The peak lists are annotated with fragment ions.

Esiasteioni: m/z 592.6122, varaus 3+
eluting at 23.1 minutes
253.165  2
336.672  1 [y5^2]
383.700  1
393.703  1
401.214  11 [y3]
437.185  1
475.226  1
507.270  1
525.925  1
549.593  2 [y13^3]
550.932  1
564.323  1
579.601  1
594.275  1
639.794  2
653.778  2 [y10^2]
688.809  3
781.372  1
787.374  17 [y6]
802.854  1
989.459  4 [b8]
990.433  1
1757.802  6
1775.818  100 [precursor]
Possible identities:
- EALRPFC(cam)DDRDPER (confidence 0.90)
Mods: carbamidomethylation on C7 | Calculated mass: 1774.8057 Da | Error: +5.1 ppm | Share of listed intensity explained: 83% | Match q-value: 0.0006 | From protein: histidine kinase (CCNA_03143, A0A0H3CBI6) | Taxon: Caulobacter vibrioides | Precursor neutral mass: 1774.815 Da | Order taken from the database: A2-R4, P5-D8, R10-D11, P12-R14

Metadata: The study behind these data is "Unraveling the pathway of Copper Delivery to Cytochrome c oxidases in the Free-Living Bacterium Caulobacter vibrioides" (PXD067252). Species sampled: Caulobacter vibrioides NA1000. Protein cleavage by trypsin. Spectra from timsTOF Pro.